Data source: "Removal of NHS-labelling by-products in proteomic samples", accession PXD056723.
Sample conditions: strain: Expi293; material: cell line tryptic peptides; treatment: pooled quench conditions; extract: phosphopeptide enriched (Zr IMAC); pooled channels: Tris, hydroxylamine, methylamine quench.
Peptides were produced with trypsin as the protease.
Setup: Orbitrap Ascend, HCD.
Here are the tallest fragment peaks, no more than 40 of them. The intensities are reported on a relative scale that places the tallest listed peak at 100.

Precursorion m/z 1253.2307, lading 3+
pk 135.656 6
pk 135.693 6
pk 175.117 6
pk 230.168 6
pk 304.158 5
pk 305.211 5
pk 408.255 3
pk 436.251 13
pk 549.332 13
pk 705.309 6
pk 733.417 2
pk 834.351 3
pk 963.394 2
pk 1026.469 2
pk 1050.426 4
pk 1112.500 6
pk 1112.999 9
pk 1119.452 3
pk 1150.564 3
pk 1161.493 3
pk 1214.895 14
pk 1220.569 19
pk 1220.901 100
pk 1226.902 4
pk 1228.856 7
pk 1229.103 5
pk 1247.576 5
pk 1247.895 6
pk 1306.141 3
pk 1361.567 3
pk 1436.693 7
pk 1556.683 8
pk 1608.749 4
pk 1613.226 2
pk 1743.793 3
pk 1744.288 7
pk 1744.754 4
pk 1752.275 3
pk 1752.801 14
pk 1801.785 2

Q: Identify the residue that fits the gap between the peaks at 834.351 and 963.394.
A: A residue mass of 129.043, that of glutamate (E), matches the observed gap of 129.043.

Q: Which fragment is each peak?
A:
175.117: y1
304.158: y2
305.211: whole tag
408.255: a1
436.251: b1
549.332: b2
705.309: y7
733.417: b4
834.351: y8
963.394: y9
1026.469: y16-H3PO4++
1050.426: y10
1112.500: y18-H3PO4++
1112.999: y18-H3PO4++ iso1
1119.452: y11-H3PO4
1161.493: y18++
1220.569: precursor-H3PO4+++
1361.567: y13-H3PO4
1436.693: b10
1608.749: b12

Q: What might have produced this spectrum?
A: [TMTpro]-MLPSLQESMDGDEK[TMTpro]ELES[Phospho]SEEGGSAEER
Estimated probability: 95%